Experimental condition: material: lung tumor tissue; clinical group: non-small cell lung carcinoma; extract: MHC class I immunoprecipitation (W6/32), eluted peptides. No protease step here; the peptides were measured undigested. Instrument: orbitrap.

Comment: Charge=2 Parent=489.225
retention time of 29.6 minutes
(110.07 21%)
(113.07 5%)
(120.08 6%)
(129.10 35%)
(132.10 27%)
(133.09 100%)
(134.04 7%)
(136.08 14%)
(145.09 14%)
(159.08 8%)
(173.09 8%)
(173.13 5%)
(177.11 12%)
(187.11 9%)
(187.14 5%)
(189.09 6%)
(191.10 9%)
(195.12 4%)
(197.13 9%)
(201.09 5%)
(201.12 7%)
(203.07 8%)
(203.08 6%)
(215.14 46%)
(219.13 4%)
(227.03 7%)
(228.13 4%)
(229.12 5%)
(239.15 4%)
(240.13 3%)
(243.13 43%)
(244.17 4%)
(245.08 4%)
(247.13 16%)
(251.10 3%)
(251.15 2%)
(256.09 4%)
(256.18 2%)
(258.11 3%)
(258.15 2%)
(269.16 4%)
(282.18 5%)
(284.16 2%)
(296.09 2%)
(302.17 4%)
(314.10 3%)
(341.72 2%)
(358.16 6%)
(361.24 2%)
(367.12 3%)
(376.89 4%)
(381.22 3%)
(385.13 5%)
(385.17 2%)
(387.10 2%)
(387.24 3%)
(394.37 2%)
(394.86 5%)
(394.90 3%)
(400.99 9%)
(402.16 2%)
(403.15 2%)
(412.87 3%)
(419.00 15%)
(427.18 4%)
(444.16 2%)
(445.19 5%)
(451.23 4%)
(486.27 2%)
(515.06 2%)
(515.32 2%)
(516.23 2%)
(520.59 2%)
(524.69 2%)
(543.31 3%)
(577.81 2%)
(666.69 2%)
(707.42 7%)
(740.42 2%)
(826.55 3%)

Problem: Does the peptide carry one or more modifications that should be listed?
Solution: No modifications to list.

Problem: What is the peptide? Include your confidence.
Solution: IEDSAQSDL - 99%

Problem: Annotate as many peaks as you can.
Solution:
132.10,y1
215.14,a2
229.12,y2-H2O
243.13,b2
247.13,y2
358.16,b3
402.16,int DSAQ
403.15,int EDSA
427.18,b4-H2O
445.19,b4
516.23,b5

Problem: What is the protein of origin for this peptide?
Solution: Gamma-interferon-inducible protein 16 (IFI16, Q16666), residues 569 to 577.